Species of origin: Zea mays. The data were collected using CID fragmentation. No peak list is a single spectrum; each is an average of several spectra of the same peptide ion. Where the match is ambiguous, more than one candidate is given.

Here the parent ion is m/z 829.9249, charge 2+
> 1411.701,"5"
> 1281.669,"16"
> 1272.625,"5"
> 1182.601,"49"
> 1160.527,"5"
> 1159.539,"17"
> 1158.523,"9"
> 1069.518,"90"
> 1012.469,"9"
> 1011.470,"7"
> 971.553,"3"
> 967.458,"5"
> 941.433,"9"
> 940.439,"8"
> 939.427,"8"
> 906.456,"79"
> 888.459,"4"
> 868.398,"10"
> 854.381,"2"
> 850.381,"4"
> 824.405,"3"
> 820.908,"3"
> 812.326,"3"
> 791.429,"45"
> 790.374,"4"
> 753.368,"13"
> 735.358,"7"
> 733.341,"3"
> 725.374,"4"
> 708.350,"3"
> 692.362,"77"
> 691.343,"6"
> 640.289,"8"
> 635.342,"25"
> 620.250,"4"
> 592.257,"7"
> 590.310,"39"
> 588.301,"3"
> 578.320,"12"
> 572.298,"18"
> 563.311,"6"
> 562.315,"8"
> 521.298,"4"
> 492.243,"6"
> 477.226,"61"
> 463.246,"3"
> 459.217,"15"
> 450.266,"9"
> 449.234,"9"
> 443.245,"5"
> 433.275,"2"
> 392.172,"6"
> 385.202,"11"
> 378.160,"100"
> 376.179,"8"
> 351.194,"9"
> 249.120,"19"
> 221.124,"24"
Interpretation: TFEVLYDVGGGAVGFK
Estimated confidence: very strong
Chemical formula: C78H115N17O23
Calculated monoisotopic mass: 1657.8352 Da
Intensity explained: 83%
Fragment matches:
351.194 y3
450.266 y4
521.298 y5
578.320 y6
635.342 y7
692.362 y8
791.429 y9
906.456 y10
1069.518 y11
1182.601 y12
1281.669 y13
249.120 b2
378.160 b3
477.226 b4
590.310 b5
753.368 b6
868.398 b7
967.458 b8
888.459 y10-H2O
459.217 b4-H2O
572.298 b5-H2O
735.358 b6-H2O
850.381 b7-H2O
221.124 a2
449.234 a4
562.315 a5
725.374 a6
820.908 p-H2O++
376.179 FEV internal
392.172 LYD internal
563.311 a5 isotope